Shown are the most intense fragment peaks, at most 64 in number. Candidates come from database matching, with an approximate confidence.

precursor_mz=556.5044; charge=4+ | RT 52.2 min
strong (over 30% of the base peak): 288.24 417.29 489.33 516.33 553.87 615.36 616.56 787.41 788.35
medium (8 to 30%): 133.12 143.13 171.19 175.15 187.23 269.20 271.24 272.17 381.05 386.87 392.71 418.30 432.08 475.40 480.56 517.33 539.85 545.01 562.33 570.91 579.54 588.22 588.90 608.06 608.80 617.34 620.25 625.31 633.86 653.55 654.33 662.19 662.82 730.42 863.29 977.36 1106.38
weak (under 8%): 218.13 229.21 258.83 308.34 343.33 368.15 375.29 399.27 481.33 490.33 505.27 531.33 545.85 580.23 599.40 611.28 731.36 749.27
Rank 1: MHVHDENNEC(+57.02)GIGDVVEIR (0.99)
Explained intensity: 61%; Measured neutral mass: 2221.988 Da; Order not fixed by the main ion series: M1-H2
Identified fragments: {"175.15": "y1", "258.83": "y4++", "269.20": "b2", "271.24": "y2-NH3", "288.24": "y2", "308.34": "y5++", "368.15": "b3", "375.29": "b6++", "399.27": "y3-H2O", "417.29": "y3", "418.30": "y3 iso1", "489.33": "b8++", "505.27": "b4", "516.33": "y4", "517.33": "y4 iso1", "553.87": "b9++", "615.36": "y5", "620.25": "b5", "633.86": "b10++", "662.19": "b11++", "730.42": "y6", "749.27": "b6", "787.41": "y7", "788.35": "y7 iso1", "863.29": "b7", "977.36": "b8", "1106.38": "b9"}

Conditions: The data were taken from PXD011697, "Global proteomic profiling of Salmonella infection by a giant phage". Sample species: Salmonella phage SPN3US. Sample conditions: material: cells; medium: M9CA medium with glucose. The peptides come from proteins digested with trypsin. Note that the instrument was Orbitrap Fusion Lumos. Expect fragment mass errors of up to 0.5 m/z.